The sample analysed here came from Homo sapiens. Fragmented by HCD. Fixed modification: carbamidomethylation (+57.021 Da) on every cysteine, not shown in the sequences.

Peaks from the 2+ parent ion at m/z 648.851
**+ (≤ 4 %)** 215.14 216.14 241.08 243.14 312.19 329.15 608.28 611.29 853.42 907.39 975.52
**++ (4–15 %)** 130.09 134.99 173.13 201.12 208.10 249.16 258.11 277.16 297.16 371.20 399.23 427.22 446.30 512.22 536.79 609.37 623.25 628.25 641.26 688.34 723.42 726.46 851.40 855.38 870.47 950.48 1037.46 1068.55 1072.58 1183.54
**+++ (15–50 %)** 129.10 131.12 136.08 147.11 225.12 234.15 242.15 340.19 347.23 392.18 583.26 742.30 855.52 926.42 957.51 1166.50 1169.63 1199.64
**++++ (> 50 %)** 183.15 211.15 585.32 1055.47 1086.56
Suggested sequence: PLESFNYVLSK (almost certain, 99%)
Formula: C61H93N13O18
Matched intensity: 54%
Backbone bonds with an ion: 9 of 10
Source protein: DNA excision repair protein ERCC-6-like (ERCC6L, Q2NKX8)
Position in protein: 861-871
Fragment ions:
183.15  a_2
1086.56  y_9
211.15  b_2
957.51  y_8
1199.64  y_10
234.15  y_2
340.19  b_3
347.23  y_3
225.12  internal LE-H2O
147.11  y_1
136.08  Y immonium
129.10  y_1-H2O
446.30  y_4
870.47  y_7
1068.55  y_9-H2O
851.40  b_7
130.09  y_1-NH3
201.12  internal LS
173.13  internal LS-CO
609.37  y_5
427.22  b_4
512.22  internal SFNY
950.48  b_8
688.34  b_6
399.23  a_4
215.14  internal LE-CO
312.19  a_3
243.14  internal LE
216.14  y_2-H2O